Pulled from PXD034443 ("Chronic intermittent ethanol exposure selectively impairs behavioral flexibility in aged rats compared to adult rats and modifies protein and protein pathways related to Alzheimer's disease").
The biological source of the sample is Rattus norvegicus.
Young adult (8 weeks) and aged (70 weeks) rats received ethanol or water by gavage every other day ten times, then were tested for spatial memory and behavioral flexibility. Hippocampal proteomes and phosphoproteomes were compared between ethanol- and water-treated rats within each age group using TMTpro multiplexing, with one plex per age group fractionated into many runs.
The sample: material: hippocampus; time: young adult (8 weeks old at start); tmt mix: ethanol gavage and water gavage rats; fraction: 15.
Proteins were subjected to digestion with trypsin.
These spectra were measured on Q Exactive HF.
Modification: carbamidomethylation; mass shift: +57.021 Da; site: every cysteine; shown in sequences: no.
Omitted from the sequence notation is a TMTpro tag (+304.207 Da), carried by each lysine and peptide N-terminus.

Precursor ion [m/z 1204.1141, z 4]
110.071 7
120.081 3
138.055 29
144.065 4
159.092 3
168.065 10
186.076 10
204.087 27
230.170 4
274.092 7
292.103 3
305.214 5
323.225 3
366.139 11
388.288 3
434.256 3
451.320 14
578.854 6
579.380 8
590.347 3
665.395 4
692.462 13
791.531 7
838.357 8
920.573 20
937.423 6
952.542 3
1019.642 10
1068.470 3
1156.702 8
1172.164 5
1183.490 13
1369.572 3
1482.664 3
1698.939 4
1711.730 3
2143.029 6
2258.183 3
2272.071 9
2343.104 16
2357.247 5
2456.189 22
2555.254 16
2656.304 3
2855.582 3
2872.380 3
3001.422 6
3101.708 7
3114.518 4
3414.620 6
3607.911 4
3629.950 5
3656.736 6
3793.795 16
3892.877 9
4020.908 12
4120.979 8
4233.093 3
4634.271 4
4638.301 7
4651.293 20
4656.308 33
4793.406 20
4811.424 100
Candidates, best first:
- ECEDVMDWINDKEAIVTSEELGQDLEHVEVLQK, probability 0.99
Elemental formula: C190[13C]21H337N45[15N]6O71S2 | Explained intensity: 25% | Bond coverage: 18 of 32 | Order not shown by the fragments: C2-D4, N10-D11, K12-I15, T17-L21, G22-E26
Identified fragments: 110.071 immonium H, 159.092 immonium W, 305.214 cleaved tag, 434.256 b1, 451.320 y1, 578.854 y7^2+, 579.380 y2, 692.462 y3, 791.531 y4, 838.357 b4, 920.573 y5, 937.423 b5, 1019.642 y6, 1068.470 b6, 1156.702 y7, 1183.490 b7, 1369.572 b8, 1482.664 b9, 1698.939 y12, 1711.730 b11, 2258.183 y17, 2357.247 y18